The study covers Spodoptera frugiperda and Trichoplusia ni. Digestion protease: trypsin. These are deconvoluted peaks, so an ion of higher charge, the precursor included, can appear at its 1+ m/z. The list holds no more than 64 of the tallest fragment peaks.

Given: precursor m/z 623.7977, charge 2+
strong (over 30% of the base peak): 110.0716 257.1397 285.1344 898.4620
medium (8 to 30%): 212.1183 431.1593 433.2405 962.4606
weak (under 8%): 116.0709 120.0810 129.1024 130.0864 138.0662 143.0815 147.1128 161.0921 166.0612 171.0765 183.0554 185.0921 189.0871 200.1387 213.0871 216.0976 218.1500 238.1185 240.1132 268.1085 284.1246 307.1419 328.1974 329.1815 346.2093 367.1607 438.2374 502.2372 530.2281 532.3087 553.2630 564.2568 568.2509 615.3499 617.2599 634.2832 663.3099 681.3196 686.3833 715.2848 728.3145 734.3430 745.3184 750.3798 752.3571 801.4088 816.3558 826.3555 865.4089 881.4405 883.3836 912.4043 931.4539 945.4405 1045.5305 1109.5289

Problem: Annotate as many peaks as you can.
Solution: 147.1128 is y1 +K, 218.1500 is y2 +A, 346.2093 is y3 +Q, 433.2405 is y4 +S, 532.3087 is y5 +V, 750.3798 is y7 +AM(ox), 865.4089 is y8 +D, 962.4606 is y9 +P, 1109.5289 is y10 +F, 285.1344 is b2 +HF, 568.2509 is b5 +PDA, 715.2848 is b6 +M(ox), 129.1024 is y1-H2O, 130.0864 is y1-NH3, 200.1387 is y2-H2O, 328.1974 is y3-H2O, 329.1815 is y3-NH3, 615.3499 is y6-CH4SO, 686.3833 is y7-CH4SO, 801.4088 is y8-CH4SO, 898.4620 is y9-CH4SO, 945.4405 is y9-NH3, 1045.5305 is y10-CH4SO, 883.3836 is b8-H2O, 257.1397 is a2, 185.0921 is PD-CO internal, 213.0871 is PD internal, 216.0976 is SQ internal, 284.1246 is PDA internal, 431.1593 is PDAM(ox) internal, 530.2281 is PDAM(ox)V internal, 617.2599 is PDAM(ox)VS internal, 110.0716 is immonium H, 120.0810 is immonium F

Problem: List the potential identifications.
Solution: HFPDAM(ox)VSQAK, probability 99%

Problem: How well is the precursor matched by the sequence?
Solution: By calculation the m/z is 623.7979, which means an error of -0.3 ppm.

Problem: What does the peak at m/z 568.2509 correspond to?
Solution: The peak at m/z 568.2509 comes from b5, that is, the first 5 residues (HFPDA), charge 1+.

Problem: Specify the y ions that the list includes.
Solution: y1, y2, y3, y4, y5, y7, y8, y9 and y10.